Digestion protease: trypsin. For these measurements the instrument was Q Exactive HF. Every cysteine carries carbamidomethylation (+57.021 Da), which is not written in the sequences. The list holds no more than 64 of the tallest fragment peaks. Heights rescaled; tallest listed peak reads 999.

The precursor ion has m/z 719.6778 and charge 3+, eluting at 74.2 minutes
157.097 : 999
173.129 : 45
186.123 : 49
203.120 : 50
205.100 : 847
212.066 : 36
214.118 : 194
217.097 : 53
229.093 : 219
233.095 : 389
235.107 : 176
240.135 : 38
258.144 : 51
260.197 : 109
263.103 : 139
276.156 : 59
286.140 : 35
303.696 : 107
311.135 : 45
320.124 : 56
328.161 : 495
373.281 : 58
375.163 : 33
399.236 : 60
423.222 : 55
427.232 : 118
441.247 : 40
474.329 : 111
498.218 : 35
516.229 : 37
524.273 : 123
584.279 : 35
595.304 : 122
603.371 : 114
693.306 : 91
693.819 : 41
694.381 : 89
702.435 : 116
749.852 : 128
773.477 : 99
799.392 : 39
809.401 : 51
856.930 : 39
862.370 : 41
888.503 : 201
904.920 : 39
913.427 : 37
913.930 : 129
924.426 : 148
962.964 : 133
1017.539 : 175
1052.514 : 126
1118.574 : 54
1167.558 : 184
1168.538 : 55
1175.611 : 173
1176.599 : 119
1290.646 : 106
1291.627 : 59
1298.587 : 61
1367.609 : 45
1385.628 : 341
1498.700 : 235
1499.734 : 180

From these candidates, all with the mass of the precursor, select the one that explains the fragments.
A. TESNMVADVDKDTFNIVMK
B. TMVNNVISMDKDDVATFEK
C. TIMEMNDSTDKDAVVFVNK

(B)

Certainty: near certain, 99%
Peaks accounted for:
186.123 → internal-VN-CO
205.100 → a2
214.118 → internal-VN
229.093 → internal-NN
233.095 → b2
258.144 → y2-H2O
276.156 → y2
286.140 → internal-DVA
328.161 → internal-VNN
423.222 → y3
427.232 → internal-VNNV
441.247 → internal-NNVI
524.273 → y4
584.279 → y10²⁺
595.304 → y5
693.306 → y12²⁺
694.381 → y6
749.852 → y13²⁺
799.392 → y14²⁺
809.401 → y7
904.920 → y16-NH3²⁺
913.427 → y16²⁺
924.426 → y8
962.964 → y17²⁺
1052.514 → y9
1167.558 → y10
1298.587 → y11
1367.609 → y12-H2O
1385.628 → y12
1498.700 → y13